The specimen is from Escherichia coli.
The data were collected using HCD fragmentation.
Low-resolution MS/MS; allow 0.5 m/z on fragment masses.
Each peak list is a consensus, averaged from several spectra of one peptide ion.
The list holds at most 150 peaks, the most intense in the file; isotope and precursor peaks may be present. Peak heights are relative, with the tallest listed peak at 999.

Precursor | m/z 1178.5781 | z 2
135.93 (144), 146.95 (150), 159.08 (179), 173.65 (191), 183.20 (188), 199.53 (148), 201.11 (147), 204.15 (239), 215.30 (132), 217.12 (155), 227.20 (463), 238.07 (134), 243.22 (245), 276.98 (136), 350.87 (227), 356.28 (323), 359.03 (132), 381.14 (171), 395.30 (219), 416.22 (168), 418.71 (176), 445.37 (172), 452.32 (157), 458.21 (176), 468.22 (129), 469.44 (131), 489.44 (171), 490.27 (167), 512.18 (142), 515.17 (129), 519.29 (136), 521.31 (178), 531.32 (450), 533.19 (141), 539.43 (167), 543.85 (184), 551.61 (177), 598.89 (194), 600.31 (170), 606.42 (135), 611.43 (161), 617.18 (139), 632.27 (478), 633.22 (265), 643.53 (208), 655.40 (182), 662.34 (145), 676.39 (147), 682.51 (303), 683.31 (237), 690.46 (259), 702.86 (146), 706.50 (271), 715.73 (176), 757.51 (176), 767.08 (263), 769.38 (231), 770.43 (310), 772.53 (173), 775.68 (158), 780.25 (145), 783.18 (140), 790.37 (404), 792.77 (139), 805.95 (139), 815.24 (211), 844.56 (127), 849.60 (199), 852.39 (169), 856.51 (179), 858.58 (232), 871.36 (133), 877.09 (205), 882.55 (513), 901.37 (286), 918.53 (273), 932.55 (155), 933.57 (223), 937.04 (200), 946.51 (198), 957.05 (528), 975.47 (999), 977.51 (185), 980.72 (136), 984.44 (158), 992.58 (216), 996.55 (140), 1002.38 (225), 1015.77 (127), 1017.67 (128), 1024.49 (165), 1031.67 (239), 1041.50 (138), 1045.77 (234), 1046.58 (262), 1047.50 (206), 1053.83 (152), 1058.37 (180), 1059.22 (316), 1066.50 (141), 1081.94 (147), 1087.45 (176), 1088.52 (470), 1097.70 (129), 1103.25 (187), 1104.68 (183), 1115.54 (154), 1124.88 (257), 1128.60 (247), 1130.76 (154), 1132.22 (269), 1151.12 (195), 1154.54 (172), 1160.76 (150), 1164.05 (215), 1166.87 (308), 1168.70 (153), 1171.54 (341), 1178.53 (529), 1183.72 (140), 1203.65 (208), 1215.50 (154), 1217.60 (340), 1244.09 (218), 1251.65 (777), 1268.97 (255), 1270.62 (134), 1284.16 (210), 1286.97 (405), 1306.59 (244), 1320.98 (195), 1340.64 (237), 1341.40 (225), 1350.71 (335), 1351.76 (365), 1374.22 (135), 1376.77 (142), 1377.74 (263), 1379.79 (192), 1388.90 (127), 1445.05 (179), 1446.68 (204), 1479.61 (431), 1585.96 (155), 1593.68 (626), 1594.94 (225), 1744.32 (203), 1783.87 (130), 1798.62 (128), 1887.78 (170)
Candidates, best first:
- ILELYMNEVYLGQSGDNEIR [almost certain]
Calculated mass: 2355.1417 Da
Source protein: Penicillin-binding protein 1B (mrcB, P02919)
Position in protein: 306-325
What each peak is:
m/z 531.32: y4
m/z 790.37: y7
m/z 918.53: y8
m/z 975.47: y9
m/z 1088.52: y10
m/z 1251.65: y11
m/z 1350.71: y12
m/z 1479.61: y13
m/z 1593.68: y14
m/z 1887.78: y16
m/z 227.20: b2
m/z 356.28: b3
m/z 469.44: b4
m/z 632.27: b5